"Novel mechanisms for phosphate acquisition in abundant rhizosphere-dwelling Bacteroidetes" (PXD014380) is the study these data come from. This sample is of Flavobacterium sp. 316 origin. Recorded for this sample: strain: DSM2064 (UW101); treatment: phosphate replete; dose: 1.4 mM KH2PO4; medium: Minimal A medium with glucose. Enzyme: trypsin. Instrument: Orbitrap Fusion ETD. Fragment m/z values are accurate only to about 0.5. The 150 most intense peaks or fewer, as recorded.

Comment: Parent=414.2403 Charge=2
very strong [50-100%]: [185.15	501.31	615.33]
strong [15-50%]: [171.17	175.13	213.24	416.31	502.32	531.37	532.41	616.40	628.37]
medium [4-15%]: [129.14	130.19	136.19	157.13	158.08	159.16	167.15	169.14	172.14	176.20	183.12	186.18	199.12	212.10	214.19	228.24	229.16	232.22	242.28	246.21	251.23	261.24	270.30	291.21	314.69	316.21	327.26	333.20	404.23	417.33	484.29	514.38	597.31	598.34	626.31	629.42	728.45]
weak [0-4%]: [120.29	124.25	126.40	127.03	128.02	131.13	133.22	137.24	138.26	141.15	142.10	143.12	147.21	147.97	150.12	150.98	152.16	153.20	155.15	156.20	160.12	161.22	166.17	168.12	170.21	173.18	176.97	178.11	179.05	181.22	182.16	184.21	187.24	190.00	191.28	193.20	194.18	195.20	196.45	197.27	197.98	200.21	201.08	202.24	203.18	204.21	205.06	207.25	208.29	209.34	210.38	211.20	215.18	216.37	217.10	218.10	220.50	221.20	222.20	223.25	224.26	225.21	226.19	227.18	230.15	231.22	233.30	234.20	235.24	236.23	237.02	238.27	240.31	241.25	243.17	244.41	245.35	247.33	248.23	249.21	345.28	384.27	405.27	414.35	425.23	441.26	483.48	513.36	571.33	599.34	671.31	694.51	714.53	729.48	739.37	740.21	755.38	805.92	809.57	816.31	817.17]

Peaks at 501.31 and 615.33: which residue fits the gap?
A difference of 114.02 is observed; it matches asparagine (N), residue mass 114.04.

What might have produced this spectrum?
#1 IVNPATGR (high, 99%)

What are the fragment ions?
185.15 (a2), 501.31 (y5), 615.33 (y6), 213.24 (b2), 175.13 (y1), 616.40 (y6+i), 502.32 (y5+i), 251.23 (y5^2), 598.34 (y6-NH3), 404.23 (y4), 333.20 (y3), 484.29 (y5-NH3), 232.22 (y2), 158.08 (y1-NH3), 316.21 (y3-NH3), 157.13 (y1-H2O), 597.31 (y6-H2O), 327.26 (b3), 599.34 (y6-NH3+i), 195.20 (b2-H2O)

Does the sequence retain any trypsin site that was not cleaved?
None were missed.